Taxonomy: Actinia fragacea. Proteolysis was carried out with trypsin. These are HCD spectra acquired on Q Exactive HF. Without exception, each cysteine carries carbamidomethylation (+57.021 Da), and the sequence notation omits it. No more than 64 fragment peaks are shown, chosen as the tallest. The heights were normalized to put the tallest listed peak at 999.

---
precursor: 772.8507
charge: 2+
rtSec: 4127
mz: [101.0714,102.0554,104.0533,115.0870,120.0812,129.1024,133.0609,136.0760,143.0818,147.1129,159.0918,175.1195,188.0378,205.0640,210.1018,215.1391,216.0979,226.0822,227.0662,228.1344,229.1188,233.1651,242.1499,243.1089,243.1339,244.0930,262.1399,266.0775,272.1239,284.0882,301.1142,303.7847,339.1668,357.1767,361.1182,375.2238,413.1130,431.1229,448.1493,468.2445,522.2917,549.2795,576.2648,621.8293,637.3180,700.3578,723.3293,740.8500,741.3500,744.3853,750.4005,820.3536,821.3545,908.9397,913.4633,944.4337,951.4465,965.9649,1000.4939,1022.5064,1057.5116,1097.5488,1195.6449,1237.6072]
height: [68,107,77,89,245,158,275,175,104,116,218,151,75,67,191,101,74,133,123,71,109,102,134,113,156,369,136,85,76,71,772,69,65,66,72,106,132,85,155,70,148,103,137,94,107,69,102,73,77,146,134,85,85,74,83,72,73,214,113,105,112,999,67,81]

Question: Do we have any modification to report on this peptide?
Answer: Yes, the peptide has oxidation on M4.

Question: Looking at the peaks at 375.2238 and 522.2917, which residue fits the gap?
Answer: Gap of 147.0679 observed, consistent with residue mass 147.0684 for phenylalanine (F).

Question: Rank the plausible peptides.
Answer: DQGM(+15.99)PSYLDFLDK
Conf.: 0.99
Other candidates: none found

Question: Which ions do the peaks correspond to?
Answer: y1 +K (147.11), y2 +D (262.14), y3 +L (375.22), y4 +F (522.29), y5 +D (637.32), y6 +L (750.40), y7 +Y (913.46), y8 +S (1000.49), y9 +P (1097.55), y9++ (549.28), b2 +DQ (244.09), b3 +G (301.11), b4 +M(+15.99) (448.15), y1-H2O (129.10), y11-CH4SO (1237.61), b2-H2O (226.08), b2-NH3 (227.07), b3-NH3 (284.09), b4-NH3 (431.12), a2 (216.10), prec-CH4SO++ (740.85), internal GM(+15.99) (205.06), internal LD (229.12), internal PSYLD (576.26), internal PSYLDF (723.33), imm. Q (101.07), imm. M (104.05), imm. F (120.08), imm. Y (136.08), prec-CH4SO++ M+1 (741.35)

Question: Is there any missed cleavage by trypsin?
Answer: Count: 0.

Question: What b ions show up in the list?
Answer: b2, b3 and b4.

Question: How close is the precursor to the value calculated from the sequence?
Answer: The theoretical value, m/z 772.8505, yields a relative error of +0.3 ppm.

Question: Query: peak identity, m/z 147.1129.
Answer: The peak at m/z 147.1129 belongs to y1, i.e. the last residue (K), charge 1+.